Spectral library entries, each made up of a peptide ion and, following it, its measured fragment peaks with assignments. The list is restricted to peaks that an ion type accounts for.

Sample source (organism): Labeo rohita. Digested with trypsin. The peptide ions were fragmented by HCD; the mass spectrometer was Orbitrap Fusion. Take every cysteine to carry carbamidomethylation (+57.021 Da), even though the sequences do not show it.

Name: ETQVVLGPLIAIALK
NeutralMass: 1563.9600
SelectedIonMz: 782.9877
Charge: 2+
mzs: [101.070, 147.111, 200.138, 213.085, 228.133, 230.112, 329.181, 331.232, 341.143, 359.153, 440.210, 444.313, 458.221, 515.353, 539.279, 557.290, 838.568, 895.589, 1008.671, 1107.739, 1206.804, 1207.813]
intensities: [29, 11, 13, 11, 13, 14, 13, 14, 83, 61, 40, 11, 59, 19, 16, 25, 33, 100, 96, 56, 16, 17]
ann: ["imm Q", "y1", "internal QV-CO", "b2-H2O", "internal QV", "internal TQ", "internal TQV", "y3", "b3-H2O", "b3", "b4-H2O", "y4", "b4", "y5", "b5-H2O", "b5", "y8", "y9", "y10", "y11", "y12", "y12 isotope"]
Probability: 99%

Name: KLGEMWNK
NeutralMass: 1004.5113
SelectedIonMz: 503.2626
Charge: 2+
mzs: [129.101, 130.085, 147.111, 261.154, 494.746, 764.334, 877.414]
intensities: [100, 15, 26, 18, 11, 30, 23]
ann: ["y1-H2O", "y1-NH3", "y1", "y2", "precursor-NH3^2", "y6", "y7"]
Probability: 98%

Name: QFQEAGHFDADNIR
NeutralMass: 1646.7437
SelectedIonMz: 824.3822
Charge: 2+
mzs: [120.080, 175.118, 248.137, 276.134, 387.165, 402.245, 516.212, 558.259, 588.300, 678.298, 703.337, 760.354, 815.368, 815.863, 850.402, 987.455, 1044.474, 1115.507, 1244.577, 1372.617]
intensities: [13, 20, 15, 12, 25, 15, 15, 16, 19, 14, 34, 16, 68, 100, 39, 22, 63, 36, 19, 22]
ann: ["imm F", "y1", "a2", "b2", "b3-NH3", "y3", "b4-NH3", "y10^2", "y5", "y12-NH3^2", "y6", "y13^2", "precursor-H2O^2", "precursor-NH3^2", "y7", "y8", "y9", "y10", "y11", "y12"]
Probability: 99%